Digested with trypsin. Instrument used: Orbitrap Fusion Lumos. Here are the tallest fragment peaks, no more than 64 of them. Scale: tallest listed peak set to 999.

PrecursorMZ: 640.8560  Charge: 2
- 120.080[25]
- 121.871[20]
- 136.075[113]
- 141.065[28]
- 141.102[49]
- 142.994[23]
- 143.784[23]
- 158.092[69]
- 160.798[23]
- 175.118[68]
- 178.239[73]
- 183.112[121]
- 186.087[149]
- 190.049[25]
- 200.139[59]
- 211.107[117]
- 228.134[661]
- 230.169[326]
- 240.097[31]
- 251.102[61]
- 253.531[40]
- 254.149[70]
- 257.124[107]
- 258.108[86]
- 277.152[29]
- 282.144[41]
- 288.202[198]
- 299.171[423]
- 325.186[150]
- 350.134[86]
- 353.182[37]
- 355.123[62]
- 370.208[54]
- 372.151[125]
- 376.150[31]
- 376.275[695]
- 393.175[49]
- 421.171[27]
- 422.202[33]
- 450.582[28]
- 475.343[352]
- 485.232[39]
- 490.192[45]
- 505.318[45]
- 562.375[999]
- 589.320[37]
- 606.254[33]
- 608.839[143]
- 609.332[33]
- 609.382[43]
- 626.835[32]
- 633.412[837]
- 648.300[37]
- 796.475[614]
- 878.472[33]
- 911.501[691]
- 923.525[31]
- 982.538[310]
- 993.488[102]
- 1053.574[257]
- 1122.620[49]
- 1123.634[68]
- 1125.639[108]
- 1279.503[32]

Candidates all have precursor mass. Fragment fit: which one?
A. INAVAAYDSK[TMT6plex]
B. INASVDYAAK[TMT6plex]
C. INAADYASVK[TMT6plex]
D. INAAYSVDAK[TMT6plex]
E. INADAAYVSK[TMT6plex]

Pick C, INAADYASVK[TMT6plex]. Series b and y, matched ions: 5 for A, 5 for B, 13 for C, 7 for D and 8 for E.

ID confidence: very strong, 99%
Marked peaks: 136.08 immonium Y, 158.09 int NA-CO, 186.09 int NA, 200.14 a(2), 211.11 b(2)-NH3, 228.13 b(2), 230.17 intact tag, 257.12 int NAA, 258.11 int AAD, 282.14 b(3)-NH3, 299.17 b(3), 350.13 int ADY, 353.18 b(4)-NH3, 370.21 b(4), 372.15 int NAAD, 376.28 y(1), 421.17 int AADY, 475.34 y(2), 485.23 b(5), 562.38 y(3), 633.41 y(4), 648.30 b(6), 796.48 y(5), 911.50 y(6), 982.54 y(7), 1053.57 y(8)